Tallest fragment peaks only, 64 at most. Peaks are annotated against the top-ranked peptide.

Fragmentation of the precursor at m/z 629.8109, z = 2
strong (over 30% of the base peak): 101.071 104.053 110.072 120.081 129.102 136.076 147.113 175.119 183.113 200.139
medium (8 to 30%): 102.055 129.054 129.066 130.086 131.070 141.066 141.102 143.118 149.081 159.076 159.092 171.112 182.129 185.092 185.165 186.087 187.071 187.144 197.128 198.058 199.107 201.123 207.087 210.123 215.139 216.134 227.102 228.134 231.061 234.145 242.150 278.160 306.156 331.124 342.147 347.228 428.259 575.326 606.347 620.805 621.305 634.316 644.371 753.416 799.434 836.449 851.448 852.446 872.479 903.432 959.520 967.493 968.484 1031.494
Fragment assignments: 147.113 [y1]; 234.145 [y2]; 347.228 [y3]; 606.347 [y6]; 753.416 [y7]; 1031.494 [y9]; 228.134 [b2]; 129.102 [y1-H2O]; 130.086 [y1-NH3]; 216.134 [y2-H2O]; 836.449 [y8-CH4SO]; 967.493 [y9-CH4SO]; 210.123 [b2-H2O]; 342.147 [b3-NH3]; 101.071 [a1]; 200.139 [a2]; 620.805 [p-H2O(2+)]; 621.305 [p-NH3(2+)]; 104.053 [immonium M]; 120.081 [immonium F]
Proposed peptide: QVMM(ox)FSATLSK (prob. 95%)
Modified residues: oxidation on M4
Formula: C54H91N13O17S2
Monoisotopic mass: 1257.6097 Da
Bonds covered: 6 of 10
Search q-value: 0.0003
Protein: Spliceosome RNA helicase DDX39B (DDX39B, Q13838)
Taxon: Homo sapiens
Observed mass: 1257.607 Da

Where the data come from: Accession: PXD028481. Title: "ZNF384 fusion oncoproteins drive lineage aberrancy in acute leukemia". The origin of the sample is Homo sapiens. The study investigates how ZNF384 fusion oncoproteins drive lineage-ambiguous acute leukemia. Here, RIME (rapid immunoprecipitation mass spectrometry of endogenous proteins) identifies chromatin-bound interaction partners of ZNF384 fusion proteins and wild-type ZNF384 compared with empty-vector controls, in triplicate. Cleaved with trypsin. MS/MS on Q Exactive, fragmentation by HCD.